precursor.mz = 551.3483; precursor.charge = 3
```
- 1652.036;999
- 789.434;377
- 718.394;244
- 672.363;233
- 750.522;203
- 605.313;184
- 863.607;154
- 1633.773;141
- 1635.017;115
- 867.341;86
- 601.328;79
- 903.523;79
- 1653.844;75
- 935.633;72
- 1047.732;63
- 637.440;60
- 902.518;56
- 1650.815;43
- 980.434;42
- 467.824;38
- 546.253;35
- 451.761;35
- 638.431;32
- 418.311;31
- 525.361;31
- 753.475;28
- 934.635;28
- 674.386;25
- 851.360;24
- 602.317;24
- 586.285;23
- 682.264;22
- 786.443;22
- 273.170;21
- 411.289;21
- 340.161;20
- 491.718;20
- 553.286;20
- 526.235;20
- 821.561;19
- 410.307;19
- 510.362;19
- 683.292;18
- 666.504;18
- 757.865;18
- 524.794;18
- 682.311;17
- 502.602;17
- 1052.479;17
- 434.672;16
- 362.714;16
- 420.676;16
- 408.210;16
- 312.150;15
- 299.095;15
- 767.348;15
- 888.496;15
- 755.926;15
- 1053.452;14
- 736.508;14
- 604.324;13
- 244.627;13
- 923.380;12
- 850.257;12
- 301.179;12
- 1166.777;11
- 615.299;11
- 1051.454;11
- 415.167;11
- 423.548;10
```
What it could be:
1. KKPLGLLIALDEK(+86.04)K | 35%
2. KKPLGLLIALDEKK(+86.04) | 5%
Neutral mass: 1651.023 Da
Fragment matches under the best match: 451.761 [y_7^2] | 467.824 [b_9^2] | 605.313 [y_4] | 637.440 [b_6] | 718.394 [y_5] | 750.522 [b_7] | 753.475 [b_13^2] | 789.434 [y_6] | 863.607 [b_8] | 902.518 [y_7] | 934.635 [b_9] | 1047.732 [b_10] | 1652.036 [p]

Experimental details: The sample analysed here came from Mus musculus. Sample conditions: material: kidney. Protease: trypsin. Instrument: timsTOF Pro. Note that fragments of known charge are reported as if singly charged.